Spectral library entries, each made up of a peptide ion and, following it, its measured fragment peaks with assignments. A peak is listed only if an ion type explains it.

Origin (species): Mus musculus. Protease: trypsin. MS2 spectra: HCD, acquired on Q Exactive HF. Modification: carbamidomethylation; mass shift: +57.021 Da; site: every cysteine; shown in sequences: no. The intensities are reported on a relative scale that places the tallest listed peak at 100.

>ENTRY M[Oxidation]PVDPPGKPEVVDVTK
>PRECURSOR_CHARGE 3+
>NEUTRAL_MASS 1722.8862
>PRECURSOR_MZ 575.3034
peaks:
129.102,71 y1-H2O;
130.086,15 y1-NH3;
147.113,21 y1;
181.097,11 b2-CH4SO;
186.124,11 int(GK);
199.108,7 int(PE-CO);
227.103,13 int(PE);
245.096,14 b2;
248.160,18 y2;
252.134,6 int(PPG);
280.165,8 b3-CH4SO;
283.177,13 int(PGK);
312.155,9 int(PVD);
326.168,7 int(PEV);
344.162,13 b3;
347.228,21 y3;
380.229,32 int(PPGK);
395.193,25 b4-CH4SO;
441.185,8 b4-H2O;
443.747,36 y8^2+;
459.189,22 b4;
462.256,10 y4;
540.266,11 int(PEVVD);
553.971,7 precursor-CH4SO^3+;
554.303,11 precursor-CH4SO^3+ isotope;
561.318,8 y5;
584.837,19 y11^2+;
633.358,100 y12^2+;
639.330,11 int(PEVVDV);
646.318,11 b7-CH4SO;
660.388,13 y6;
710.311,9 b7;
740.393,8 y14^2+;
789.430,17 y7;
886.487,59 y8;
1168.661,7 y11
$$$$
Reliability: 0.99